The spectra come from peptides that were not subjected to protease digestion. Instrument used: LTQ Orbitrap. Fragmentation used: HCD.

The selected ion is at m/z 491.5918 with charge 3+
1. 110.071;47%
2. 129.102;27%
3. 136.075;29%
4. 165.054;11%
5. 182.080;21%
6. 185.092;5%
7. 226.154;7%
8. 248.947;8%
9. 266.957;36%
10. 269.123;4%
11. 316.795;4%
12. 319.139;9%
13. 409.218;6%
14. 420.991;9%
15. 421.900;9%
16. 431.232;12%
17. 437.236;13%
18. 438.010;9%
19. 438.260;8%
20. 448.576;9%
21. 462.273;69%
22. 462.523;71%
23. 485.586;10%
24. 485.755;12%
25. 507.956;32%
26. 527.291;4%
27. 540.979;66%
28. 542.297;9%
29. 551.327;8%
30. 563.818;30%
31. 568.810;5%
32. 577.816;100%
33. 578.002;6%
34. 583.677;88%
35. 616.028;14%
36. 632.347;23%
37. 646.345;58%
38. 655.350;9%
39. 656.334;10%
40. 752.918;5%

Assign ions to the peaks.
y1 +Y at 182.080, y2 +H at 319.139, y7(2+) at 409.218, y12(3+) at 448.576, b5 at 527.291, b6 +E at 656.334, b9(2+) +ASR at 485.755, b10(2+) +L at 542.297, b11(2+) +A at 577.816, b12(2+) +H at 646.345, b2-17 at 269.123, b11-18(2+) at 568.810, precursor-18(3+) at 485.586, imm(H) at 110.071, imm(Y) at 136.075

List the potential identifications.
* ERIAGEASRLAHY [99%]